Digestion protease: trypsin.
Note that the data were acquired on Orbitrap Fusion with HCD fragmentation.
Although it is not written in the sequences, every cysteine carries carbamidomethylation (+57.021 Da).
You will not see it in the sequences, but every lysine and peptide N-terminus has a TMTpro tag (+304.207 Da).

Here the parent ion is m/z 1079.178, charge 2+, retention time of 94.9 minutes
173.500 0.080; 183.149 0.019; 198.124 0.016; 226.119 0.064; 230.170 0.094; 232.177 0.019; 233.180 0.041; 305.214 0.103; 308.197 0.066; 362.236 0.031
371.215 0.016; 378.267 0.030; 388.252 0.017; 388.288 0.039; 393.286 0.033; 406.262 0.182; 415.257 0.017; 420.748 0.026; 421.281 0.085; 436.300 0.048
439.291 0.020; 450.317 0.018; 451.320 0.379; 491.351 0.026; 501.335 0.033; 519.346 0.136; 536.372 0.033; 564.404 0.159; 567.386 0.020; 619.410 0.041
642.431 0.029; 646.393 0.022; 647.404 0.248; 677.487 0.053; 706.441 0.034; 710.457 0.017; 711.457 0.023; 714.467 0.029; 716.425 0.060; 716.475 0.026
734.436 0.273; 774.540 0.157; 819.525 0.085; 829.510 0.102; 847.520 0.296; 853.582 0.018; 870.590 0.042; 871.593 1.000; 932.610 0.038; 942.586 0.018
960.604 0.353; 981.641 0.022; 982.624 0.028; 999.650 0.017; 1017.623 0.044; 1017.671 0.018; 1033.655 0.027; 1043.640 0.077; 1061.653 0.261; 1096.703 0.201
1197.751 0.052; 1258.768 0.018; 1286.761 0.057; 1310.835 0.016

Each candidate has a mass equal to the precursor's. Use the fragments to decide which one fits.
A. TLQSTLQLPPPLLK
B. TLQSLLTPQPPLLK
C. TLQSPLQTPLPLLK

B fits best. How many b and y ions does each candidate match? 10 for A, 17 for B and 8 for C.

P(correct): 99%
Fragment assignments: 871.593 y5+; 451.320 y1+; 960.604 b6+; 847.520 b5+; 734.436 b4+; 1061.653 b7+; 647.404 b3+; 1096.703 y7+; 406.262 b1+; 564.404 y2+; 774.540 y4+; 519.346 b2+; 305.214 whole tag; 829.510 b5-H2O+; 819.525 a5+; 421.281 int. PPLL; 1043.640 b7-H2O+; 308.197 int. PPL; 226.119 int. PQ; 716.425 b4-H2O+; 1286.761 b9+; 677.487 y3+; 1197.751 y8+; 619.410 a3+; 932.610 a6+; 706.441 a4+; 501.335 b2-H2O+; 378.267 a1+; 982.624 y6-NH3+; 1033.655 a7+; 491.351 a2+; 646.393 int. PQPPLL; 942.586 b6-H2O+; 1258.768 a9+; 999.650 y6+; 415.257 int. SLLT; 198.124 int. PQ-CO; 1310.835 y9+